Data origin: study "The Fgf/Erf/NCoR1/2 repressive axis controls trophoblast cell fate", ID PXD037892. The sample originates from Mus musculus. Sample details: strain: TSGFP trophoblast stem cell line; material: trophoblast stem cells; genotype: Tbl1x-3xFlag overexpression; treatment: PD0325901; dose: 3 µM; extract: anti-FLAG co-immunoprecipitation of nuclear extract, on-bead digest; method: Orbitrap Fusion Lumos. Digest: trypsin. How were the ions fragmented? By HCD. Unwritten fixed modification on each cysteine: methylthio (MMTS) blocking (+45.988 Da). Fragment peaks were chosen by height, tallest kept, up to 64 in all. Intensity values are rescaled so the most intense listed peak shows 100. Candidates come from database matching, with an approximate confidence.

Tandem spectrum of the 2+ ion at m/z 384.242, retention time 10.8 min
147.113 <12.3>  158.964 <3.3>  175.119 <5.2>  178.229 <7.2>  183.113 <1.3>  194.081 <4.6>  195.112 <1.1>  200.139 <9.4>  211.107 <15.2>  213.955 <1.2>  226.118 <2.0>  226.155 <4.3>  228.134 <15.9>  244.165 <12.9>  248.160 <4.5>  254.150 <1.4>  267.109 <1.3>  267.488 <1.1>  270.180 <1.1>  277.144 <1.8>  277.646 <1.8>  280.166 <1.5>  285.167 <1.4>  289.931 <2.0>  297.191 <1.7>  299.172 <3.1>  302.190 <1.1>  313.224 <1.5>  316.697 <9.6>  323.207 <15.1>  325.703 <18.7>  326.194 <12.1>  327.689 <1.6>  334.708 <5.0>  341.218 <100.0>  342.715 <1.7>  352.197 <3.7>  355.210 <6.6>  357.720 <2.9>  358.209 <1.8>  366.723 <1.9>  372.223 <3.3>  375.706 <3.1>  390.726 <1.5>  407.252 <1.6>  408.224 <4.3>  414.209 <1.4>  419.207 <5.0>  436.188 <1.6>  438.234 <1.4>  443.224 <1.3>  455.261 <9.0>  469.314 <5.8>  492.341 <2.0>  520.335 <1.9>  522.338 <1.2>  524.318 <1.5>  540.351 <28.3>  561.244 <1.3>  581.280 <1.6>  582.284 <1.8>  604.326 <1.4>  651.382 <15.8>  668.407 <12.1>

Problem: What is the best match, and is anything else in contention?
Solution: VQAKPPK
Chance of being right: 0.99

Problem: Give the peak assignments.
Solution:
| m/z | ion |
|---|---|
| 147.113 | y1 |
| 195.112 | int. PP |
| 200.139 | a2 |
| 211.107 | b2-17 |
| 226.155 | y2-18 |
| 228.134 | b2 |
| 244.165 | y2 |
| 254.150 | b5-17^2 |
| 297.191 | int. AKP |
| 299.172 | b3 |
| 323.207 | y3-18 |
| 326.194 | y6-17^2 |
| 334.708 | y6^2 |
| 341.218 | y3 |
| 469.314 | y4 |
| 524.318 | b5 |
| 540.351 | y5 |
| 651.382 | y6-17 |
| 668.407 | y6 |

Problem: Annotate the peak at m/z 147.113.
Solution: At m/z 147.113: y1, corresponding to the last residue (K), charge 1+.